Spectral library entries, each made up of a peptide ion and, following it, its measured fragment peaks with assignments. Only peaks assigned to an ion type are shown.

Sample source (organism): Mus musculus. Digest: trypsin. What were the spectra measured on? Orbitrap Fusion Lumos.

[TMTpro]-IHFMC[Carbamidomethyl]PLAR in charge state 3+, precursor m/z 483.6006
104.053 ... 4 (Imm-M)
110.072 ... 100 (Imm-H)
112.088 ... 3 (Imm-R-NH3)
120.081 ... 64 (Imm-F)
158.093 ... 5 (y1-NH3)
175.120 ... 24 (y1)
183.150 ... 8 (internal PL-CO)
211.145 ... 6 (internal PL)
228.652 ... 2 (y4++)
229.130 ... 6 (y2-NH3)
246.157 ... 4 (y2)
251.122 ... 5 (internal FM-CO)
257.139 ... 3 (internal HF-CO)
258.092 ... 2 (internal C[Carbamidomethyl]P)
278.184 ... 33 (b2++)
279.118 ... 1 (internal FM)
282.183 ... 4 (internal PLA)
285.135 ... 3 (internal HF)
292.079 ... 4 (internal MC[Carbamidomethyl])
305.216 ... 14 (cleaved tag)
342.216 ... 2 (y3-NH3)
351.718 ... 7 (b3++)
359.241 ... 4 (y3)
371.177 ... 7 (internal C[Carbamidomethyl]PL)
390.306 ... 23 (a1)
418.301 ... 79 (b1)
439.148 ... 2 (internal FMC[Carbamidomethyl])
439.269 ... 10 (y4-NH3)
442.213 ... 2 (internal C[Carbamidomethyl]PLA)
456.295 ... 28 (y4)
497.255 ... 2 (b5++)
516.254 ... 2 (y8++)
527.365 ... 8 (a2)
555.360 ... 34 (b2)
599.303 ... 4 (y5-NH3)
616.326 ... 25 (y5)
674.433 ... 2 (a3)
702.431 ... 2 (b3)
747.368 ... 32 (y6)
894.437 ... 23 (y7)
1031.497 ... 6 (y8)
Assignment confidence: 99%